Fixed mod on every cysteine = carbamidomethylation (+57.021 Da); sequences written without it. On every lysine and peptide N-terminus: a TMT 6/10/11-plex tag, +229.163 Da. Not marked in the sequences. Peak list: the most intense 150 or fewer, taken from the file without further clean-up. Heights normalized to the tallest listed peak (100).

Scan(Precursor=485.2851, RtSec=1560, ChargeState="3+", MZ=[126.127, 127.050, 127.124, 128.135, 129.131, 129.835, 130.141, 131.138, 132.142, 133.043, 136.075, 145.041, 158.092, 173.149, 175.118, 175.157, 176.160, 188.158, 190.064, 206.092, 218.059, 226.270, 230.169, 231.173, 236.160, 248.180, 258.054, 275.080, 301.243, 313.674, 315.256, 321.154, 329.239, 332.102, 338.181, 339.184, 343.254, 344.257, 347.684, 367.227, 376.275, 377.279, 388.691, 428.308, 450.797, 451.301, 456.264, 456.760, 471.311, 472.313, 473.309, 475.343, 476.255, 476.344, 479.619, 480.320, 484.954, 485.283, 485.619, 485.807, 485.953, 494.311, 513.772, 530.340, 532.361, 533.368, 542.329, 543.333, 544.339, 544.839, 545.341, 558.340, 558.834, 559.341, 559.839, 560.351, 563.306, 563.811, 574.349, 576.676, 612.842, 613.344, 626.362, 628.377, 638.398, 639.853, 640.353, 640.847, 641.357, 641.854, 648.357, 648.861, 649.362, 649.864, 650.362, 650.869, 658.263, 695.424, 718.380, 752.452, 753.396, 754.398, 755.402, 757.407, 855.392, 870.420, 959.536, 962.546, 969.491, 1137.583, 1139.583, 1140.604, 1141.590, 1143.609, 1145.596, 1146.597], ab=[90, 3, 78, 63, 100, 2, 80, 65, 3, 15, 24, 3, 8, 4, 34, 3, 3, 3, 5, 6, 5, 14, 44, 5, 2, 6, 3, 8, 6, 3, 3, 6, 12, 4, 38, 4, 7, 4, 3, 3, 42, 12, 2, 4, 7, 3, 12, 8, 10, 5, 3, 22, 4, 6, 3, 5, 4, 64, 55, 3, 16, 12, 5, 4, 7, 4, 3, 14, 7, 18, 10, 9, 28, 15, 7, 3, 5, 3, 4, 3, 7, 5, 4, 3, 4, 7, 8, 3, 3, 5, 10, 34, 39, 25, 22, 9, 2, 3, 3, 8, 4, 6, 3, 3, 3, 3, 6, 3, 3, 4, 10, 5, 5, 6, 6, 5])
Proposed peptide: VVDKSEYR - 99%
Mods: only the fixed ones
Elemental formula: C59[13C]8H110N14[15N]2O19
Share of listed intensity explained: 60%
Cleavages seen: 7 of 7
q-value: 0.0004
Observed mass: 1452.833 Da
Annotation: y1 175.12 | y2 338.18 | y5(2+) 456.26 | y6(2+) 513.77 | y7(2+) 563.31 | b1 329.24 | b2 428.31 | b3 543.33 | b4(2+) 450.80 | b5(2+) 494.31 | b6(2+) 558.83 | y1-NH3 158.09 | y2-NH3 321.15 | a1 301.24 | precursor(3+) 485.28 | imm Y 136.08 | whole tag 230.17 | tag reporter 126.13 | tag reporter 127.12 | tag reporter 128.14 | tag reporter 129.13 | tag reporter 130.14 | tag reporter 131.14 | tag reporter M+1 132.14 | whole tag M+1 231.17 | y2 M+1 339.18 | b4(2+) M+1 451.30 | precursor(3+) M+1 485.62 | precursor(3+) M+2 485.95 | b3 M+1 544.34 | y7(2+) M+1 563.81

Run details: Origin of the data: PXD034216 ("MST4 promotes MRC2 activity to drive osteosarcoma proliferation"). Source species: Homo sapiens. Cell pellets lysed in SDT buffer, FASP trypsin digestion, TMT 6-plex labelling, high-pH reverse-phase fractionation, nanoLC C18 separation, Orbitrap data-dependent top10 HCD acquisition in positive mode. The sample: strain: SaOS-2; material: osteosarcoma cells; tmt mix: MST4 overexpression and empty vector control, three replicates each. Digestion was done with trypsin. For these measurements the instrument was Orbitrap Fusion and fragmentation was done by HCD.